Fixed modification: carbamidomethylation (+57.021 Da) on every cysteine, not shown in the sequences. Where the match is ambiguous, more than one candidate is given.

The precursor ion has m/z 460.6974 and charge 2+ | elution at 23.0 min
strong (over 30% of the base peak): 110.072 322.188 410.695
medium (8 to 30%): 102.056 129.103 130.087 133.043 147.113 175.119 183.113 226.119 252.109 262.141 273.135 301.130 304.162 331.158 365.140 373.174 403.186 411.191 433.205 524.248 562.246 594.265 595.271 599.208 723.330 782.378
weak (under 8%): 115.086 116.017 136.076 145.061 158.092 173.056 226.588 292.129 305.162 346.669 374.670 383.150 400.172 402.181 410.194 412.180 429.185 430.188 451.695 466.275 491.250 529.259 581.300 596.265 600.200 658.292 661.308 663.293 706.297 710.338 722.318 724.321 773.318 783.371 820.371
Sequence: DGSHSDFR
How sure: very strong
Chemical formula: C37H53N13O15
Calculated monoisotopic mass: 919.3784 Da
Matched intensity: 35%
Bonds covered: 6 of 7
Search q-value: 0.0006
Identified fragments:
mz,ion
110.072,immonium H
322.188,y2
175.119,y1
524.248,y4
331.158,y5++
403.186,y7++
599.208,b6
173.056,b2
661.308,y5
158.092,y1-NH3
305.162,y2-NH3
451.695,precursor-H2O++
145.061,a2
374.670,y6++
Likely co-fragmented peptide: HNMCGDTEEER [z=3] - b2 252.109, y2 304.162, b3 383.150, y3 433.205, y4 562.246, b5 600.200, y5 663.293

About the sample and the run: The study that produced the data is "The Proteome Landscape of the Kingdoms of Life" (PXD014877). Sample details: organism: Gallus gallus; fraction: high-pH fraction 7. Proteins were proteolysed with trypsin. Setup: Q Exactive, HCD.